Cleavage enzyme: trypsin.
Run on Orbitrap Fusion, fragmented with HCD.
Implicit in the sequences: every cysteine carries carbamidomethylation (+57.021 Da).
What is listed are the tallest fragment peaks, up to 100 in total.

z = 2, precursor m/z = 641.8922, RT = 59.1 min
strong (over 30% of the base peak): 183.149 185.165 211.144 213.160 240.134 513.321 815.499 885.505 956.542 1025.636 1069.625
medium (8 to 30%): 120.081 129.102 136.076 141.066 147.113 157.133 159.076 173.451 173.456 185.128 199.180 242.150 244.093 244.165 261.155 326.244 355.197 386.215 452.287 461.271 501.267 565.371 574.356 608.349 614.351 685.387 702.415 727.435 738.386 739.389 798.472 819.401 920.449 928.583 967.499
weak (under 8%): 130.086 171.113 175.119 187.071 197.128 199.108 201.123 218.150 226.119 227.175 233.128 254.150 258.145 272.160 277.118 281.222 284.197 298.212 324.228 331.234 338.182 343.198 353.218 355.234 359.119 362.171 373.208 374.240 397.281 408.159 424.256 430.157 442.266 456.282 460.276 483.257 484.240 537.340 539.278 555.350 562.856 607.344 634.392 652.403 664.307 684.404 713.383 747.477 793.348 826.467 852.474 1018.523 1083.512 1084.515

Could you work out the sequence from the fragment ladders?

The 2+ precursor ion, m/z 641.8922, has neutral mass 1281.770 Da.

Reading the y ions from the C-terminus, with water plus a proton (19.018) as the start:
y1 147.113: +128.095 = K
y2 261.155: +114.042 = N
y3 374.240: +113.085 = L/I
y4 461.271: +87.031 = S
y5 574.356: +113.085 = L/I
y6 702.415: +128.059 = Q
y7 815.499: +113.084 = L/I
y8 928.583: +113.084 = L/I
y9 1025.636: +97.053 = P
Taking the last y ion from MH+ leaves 257.14 = a gap, perhaps E + K, or R + T

The b series goes from the N-terminus, and its starting value is a proton (1.007):
b2 159.076: +158.069 = a gap, perhaps A + S, or G + T
b3 258.145: +99.069 = V
b4 355.197: +97.052 = P

The steps fix [gap 158.069]VPLLQLSLNK, where a mass stands for residues that they leave open. L is written for L/I.

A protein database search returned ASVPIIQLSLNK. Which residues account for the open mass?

- AS: calculated 158.069, observed 158.069
The peptide's calculated mass is 1281.766 Da.

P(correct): 99%
Fragment ions: 147.113 is y1; 261.155 is y2; 374.240 is y3; 461.271 is y4; 574.356 is y5; 702.415 is y6; 815.499 is y7; 928.583 is y8; 1025.636 is y9; 513.321 is y9++; 562.856 is y10++; 159.076 is b2; 258.145 is b3; 355.197 is b4; 129.102 is y1-H2O; 130.086 is y1-NH3; 684.404 is y6-H2O; 685.387 is y6-NH3; 343.198 is y6-NH3++; 798.472 is y7-NH3; 456.282 is y8-NH3++; 141.066 is b2-H2O; 240.134 is b3-H2O; 324.228 is int(PII); 355.234 is int(IIQ); 442.266 is int(IQLS); 452.287 is int(PIIQ); 565.371 is int(PIIQL); 652.403 is int(PIIQLS)
Likely interfering peptide: ADQDIMFELAK [z=2] - 187.071 is b2; 218.150 is y2; 331.234 is y3; 430.157 is b4; 460.276 is y4; 607.344 is y5; 738.386 is y6